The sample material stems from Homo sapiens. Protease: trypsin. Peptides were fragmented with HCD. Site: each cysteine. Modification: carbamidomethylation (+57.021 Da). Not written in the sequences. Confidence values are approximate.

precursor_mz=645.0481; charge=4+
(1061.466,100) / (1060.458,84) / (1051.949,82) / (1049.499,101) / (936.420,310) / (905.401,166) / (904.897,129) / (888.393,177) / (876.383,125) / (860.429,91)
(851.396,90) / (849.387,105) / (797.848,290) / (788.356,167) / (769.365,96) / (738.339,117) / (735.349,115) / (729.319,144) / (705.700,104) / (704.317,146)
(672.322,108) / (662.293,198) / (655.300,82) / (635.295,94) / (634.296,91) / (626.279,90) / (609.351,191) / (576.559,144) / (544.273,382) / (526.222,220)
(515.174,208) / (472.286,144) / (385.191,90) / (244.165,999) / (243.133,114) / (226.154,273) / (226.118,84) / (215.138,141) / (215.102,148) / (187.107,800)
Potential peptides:
1. DVPKECFPEPHQETGGPQGQDPK, 0.90
Modified residues: only the fixed ones | Calculated monoisotopic mass: 2576.1602 Da | Explained intensity: 61% | Species: Homo sapiens | Precursor neutral mass: 2576.163 Da | Stretches of unproven order: D1-V2, P3-C6, P8-E9, P10-G16, G19-D21, P22-K23
Fragment matches: 187.11 (a2) | 215.10 (b2) | 226.12 (internal PQ) | 226.15 (y2-H2O) | 244.17 (y2) | 385.19 (y7++) | 526.22 (internal PQGQD) | 544.27 (y5) | 655.30 (y6-NH3) | 662.29 (internal PKECF) | 672.32 (y6) | 729.32 (b6) | 738.34 (y14++) | 769.37 (y7) | 788.36 (y21+++) | 851.40 (y16++) | 876.38 (b7) | 904.90 (b16++) | 905.40 (b16++ isotope) | 1060.46 (y19-H2O++)